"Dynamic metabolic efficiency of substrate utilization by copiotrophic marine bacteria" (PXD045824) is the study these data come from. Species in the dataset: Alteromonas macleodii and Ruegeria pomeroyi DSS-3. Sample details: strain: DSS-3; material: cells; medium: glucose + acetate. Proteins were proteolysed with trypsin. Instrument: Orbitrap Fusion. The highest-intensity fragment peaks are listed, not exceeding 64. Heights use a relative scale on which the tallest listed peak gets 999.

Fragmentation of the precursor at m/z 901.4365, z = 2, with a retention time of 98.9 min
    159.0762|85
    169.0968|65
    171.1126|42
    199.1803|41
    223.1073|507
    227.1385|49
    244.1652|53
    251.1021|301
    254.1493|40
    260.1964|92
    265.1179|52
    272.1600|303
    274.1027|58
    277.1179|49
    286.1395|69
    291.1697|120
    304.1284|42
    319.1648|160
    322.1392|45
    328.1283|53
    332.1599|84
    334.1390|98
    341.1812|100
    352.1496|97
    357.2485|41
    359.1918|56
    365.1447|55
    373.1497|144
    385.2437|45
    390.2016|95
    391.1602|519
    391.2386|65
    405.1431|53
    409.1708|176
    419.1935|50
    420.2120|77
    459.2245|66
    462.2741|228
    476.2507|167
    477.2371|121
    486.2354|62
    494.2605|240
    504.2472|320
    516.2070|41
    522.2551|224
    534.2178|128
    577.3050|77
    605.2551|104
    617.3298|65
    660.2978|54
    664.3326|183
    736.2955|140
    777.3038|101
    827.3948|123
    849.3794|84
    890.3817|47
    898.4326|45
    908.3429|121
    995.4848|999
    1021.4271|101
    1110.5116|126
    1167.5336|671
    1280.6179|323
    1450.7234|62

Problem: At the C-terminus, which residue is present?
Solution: K, that is, lysine.

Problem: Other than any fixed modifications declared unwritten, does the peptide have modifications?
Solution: No, there is none to report.

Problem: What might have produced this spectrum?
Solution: SYTGLIGDPAYSDAMIK
Posterior probability: 99%
Next best: none found

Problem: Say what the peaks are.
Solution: int(TG) 159.0762, int(PA) 169.0968, int(GL) 171.1126, a2 223.1073, b2 251.1021, int(TGL-H2O) 254.1493, y2 260.1964, int(YT) 265.1179, int(TGL) 272.1600, int(SDA) 274.1027, int(IGD) 286.1395, int(YTG-H2O) 304.1284, int(YTG) 322.1392, int(PAY) 332.1599, b3-H2O 334.1390, b3 352.1496, int(TGLI) 385.2437, b4-H2O 391.1602, y3 391.2386, int(SDAM) 405.1431, b4 409.1708, int(PAYS) 419.1935, y4 462.2741, a5 494.2605, b5-H2O 504.2472, b5 522.2551, int(PAYSD) 534.2178, y5 577.3050, int(PAYSDA) 605.2551, b6-H2O 617.3298, y6 664.3326, y7 827.3948, y8 898.4326, y9 995.4848, y10 1110.5116, y11 1167.5336, y12 1280.6179, y14 1450.7234